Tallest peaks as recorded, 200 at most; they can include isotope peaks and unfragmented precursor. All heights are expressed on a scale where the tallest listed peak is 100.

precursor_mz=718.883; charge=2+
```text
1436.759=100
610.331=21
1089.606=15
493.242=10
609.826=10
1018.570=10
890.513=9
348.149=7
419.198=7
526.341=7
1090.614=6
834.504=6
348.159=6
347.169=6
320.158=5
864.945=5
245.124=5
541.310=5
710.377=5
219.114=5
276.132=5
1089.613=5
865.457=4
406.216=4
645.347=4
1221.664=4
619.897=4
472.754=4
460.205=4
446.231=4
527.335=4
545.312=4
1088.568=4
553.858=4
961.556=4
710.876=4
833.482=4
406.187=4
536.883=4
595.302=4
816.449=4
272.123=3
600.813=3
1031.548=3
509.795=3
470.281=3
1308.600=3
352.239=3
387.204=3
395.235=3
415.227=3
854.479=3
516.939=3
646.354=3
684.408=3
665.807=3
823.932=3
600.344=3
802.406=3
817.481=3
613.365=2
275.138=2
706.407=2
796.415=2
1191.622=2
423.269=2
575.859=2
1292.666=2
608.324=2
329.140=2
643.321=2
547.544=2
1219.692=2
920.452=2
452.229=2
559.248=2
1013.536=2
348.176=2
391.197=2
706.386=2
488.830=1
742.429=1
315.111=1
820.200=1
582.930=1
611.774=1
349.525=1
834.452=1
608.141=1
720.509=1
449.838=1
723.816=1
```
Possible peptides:
#1 FAEAGAGKVLSGMAK - very high, 99%
PTMs: none
Molecular formula: C63H105N17O19S
Share of listed intensity explained: 53%
Cleavages seen: 10 of 14
Protein: Malonyl CoA-acyl carrier protein transacylase (CCNA_01746, A0A0H3C853)
Protein positions: 276-290
Species: Caulobacter vibrioides
Residues whose order the peaks leave open: K8-L10, M13-K15
Fragment ions: 1436.76 is prec; 1089.61 is y12; 493.24 is y5; 609.83 is y13²⁺; 1018.57 is y11; 890.51 is y9; 419.20 is b4; 1090.61 is y12 13C; 348.16 is b3; 320.16 is a3; 710.38 is prec-NH3²⁺; 219.11 is b2; 406.22 is y4; 645.35 is y14²⁺; 545.31 is y12²⁺; 1088.57 is b12; 961.56 is y10; 710.88 is prec-NH3²⁺ 13C; 833.48 is y8; 816.45 is y8-NH3; 272.12 is internal AEA; 600.81 is y13-H2O²⁺; 1031.55 is b11; 509.80 is y11²⁺; 1013.54 is b11-H2O; 391.20 is a4

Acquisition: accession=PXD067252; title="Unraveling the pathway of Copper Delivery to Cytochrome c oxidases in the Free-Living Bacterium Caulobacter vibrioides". The sample was obtained from Caulobacter vibrioides NA1000. The sample: strain: NA1000; material: whole cells. Cleavage enzyme: trypsin. Source instrument: timsTOF Pro.